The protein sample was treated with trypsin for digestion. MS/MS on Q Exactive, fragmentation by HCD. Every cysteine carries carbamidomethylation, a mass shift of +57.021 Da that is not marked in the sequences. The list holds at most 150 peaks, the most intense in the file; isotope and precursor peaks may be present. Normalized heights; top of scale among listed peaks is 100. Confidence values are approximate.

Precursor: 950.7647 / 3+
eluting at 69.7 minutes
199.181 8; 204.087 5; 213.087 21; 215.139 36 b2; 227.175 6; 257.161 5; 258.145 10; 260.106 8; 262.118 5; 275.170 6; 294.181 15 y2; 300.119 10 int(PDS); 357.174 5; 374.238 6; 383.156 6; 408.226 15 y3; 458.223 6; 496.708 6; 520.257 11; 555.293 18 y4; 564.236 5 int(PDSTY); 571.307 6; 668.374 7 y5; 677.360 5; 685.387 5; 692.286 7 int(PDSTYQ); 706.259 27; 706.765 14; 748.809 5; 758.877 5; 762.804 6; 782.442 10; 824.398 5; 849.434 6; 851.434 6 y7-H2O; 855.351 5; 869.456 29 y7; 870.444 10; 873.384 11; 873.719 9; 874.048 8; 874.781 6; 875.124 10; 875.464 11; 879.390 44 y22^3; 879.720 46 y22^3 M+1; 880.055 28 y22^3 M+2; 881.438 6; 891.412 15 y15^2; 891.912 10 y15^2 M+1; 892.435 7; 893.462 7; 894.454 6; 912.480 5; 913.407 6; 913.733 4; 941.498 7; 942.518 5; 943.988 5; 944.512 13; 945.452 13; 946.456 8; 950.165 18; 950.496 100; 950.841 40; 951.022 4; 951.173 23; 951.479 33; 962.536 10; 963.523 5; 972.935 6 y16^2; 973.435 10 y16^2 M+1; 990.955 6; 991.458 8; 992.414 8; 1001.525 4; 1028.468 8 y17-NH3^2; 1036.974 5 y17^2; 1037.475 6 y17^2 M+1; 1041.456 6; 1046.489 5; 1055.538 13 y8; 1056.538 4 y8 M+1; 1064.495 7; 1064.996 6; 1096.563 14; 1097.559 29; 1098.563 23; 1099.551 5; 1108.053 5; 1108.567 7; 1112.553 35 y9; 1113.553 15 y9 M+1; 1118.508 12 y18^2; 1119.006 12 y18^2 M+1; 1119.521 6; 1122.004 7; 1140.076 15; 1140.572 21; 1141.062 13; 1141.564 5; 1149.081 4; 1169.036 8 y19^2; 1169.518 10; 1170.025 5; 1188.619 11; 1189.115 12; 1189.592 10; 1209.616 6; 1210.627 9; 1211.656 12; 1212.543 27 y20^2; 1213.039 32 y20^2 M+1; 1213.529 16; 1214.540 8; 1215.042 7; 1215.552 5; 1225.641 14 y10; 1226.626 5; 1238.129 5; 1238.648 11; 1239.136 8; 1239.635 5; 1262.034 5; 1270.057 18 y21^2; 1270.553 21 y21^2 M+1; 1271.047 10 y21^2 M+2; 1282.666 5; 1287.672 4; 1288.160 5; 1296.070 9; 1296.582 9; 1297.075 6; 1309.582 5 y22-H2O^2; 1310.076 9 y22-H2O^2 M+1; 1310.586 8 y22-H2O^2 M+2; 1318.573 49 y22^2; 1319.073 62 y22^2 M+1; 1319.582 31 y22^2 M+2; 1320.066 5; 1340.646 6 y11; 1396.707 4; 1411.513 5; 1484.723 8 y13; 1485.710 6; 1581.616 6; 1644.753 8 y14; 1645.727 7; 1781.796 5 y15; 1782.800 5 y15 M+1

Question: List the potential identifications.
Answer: LTPDSTYQYHCGSDLGWSNLFNFK
Confidence in the match: near certain
Close rivals: none